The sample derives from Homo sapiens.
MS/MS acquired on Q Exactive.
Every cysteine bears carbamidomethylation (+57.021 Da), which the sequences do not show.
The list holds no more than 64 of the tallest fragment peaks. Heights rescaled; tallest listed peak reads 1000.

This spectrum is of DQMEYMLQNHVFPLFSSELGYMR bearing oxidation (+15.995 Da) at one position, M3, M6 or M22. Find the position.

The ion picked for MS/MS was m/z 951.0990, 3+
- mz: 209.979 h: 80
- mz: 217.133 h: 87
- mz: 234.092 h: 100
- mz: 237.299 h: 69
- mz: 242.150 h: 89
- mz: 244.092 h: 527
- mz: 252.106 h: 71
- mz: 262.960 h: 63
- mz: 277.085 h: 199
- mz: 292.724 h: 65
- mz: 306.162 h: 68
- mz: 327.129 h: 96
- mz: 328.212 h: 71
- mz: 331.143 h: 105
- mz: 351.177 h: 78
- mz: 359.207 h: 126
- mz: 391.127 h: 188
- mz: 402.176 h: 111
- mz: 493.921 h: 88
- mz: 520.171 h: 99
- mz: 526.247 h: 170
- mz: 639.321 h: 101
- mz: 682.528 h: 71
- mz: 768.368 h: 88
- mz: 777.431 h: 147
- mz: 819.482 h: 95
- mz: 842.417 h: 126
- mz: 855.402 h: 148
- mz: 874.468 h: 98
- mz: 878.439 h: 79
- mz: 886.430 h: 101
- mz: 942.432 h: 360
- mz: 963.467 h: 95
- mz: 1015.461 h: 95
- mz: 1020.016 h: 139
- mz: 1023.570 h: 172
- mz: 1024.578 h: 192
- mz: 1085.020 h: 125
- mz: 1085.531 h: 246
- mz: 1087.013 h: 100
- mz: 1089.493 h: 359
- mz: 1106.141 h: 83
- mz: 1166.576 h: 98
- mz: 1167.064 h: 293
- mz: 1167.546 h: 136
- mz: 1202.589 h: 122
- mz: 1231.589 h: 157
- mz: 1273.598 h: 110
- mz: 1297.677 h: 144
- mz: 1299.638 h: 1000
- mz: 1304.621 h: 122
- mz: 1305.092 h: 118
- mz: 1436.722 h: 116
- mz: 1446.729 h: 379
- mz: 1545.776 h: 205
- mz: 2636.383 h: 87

Supporting ion data: b3 at 391.127, b4 at 520.171 and y18 2+ at 1085.020. Fit: M3, not M6. There is a fit between y8 at 942.432, y11 at 1299.638 and y12 at 1446.729 and M3, and none between y8 at 942.432, y11 at 1299.638 and y12 at 1446.729 and M22. Modified at M3: DQM(+15.99)EYMLQNHVFPLFSSELGYMR.

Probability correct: 0.99
Fragment assignments:
- 242.150: internal-LQ
- 244.092: b2
- 252.106: internal-NH
- 277.085: internal-M(+15.99)E
- 306.162: y2
- 327.129: b3-CH4SO
- 351.177: internal-NHV
- 391.127: b3
- 520.171: b4
- 526.247: y4
- 639.321: y5
- 768.368: y6
- 855.402: y7
- 942.432: y8
- 1085.020: y18 2+
- 1085.531: y18 2+ isotope
- 1089.493: y9
- 1166.576: y19 2+
- 1202.589: y10
- 1273.598: b21 2+
- 1299.638: y11
- 1304.621: y21 2+
- 1446.729: y12
- 1545.776: y13